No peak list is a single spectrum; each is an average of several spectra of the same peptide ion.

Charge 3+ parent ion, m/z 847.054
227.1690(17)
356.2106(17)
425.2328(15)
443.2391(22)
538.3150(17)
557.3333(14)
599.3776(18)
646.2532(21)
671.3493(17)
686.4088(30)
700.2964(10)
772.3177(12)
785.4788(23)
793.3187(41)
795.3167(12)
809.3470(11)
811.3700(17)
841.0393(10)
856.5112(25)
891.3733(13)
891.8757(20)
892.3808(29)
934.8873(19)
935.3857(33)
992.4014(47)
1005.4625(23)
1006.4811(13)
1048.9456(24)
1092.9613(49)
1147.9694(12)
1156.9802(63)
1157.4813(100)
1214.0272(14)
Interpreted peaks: 227.1690 b2+; 356.2106 b3+; 425.2328 b4-H2O+; 443.2391 b4+; 538.3150 b5-H2O+; 646.2532 y5+; 671.3493 b6+; 793.3187 y6+; 809.3470 y20+++; 811.3700 y13++; 841.0393 precursor-H2O+++; 891.3733 y14++; 891.8757 y14++ isotope; 892.3808 y7+; 934.8873 y15++; 935.3857 y15++ isotope; 992.4014 y16++; 1005.4625 y8+; 1006.4811 y8+ isotope; 1048.9456 y17++; 1147.9694 y19-H2O++; 1156.9802 y19++; 1157.4813 y19++ isotope
Sequences that fit:
1. LLESLDSC[+57.0215]WSDEVLVFSHC[+57.0215]DK | high, 99%
Elemental formula: C110H167N27O38S2; Calculated mass: 2538.1407 Da; Explained intensity: 74%; Bond coverage: 12 of 20; Order not fixed by the main ion series: W9-V13, S17-K21

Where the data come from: Sample source (organism): Zea mays. MS2 fragmentation method: CID.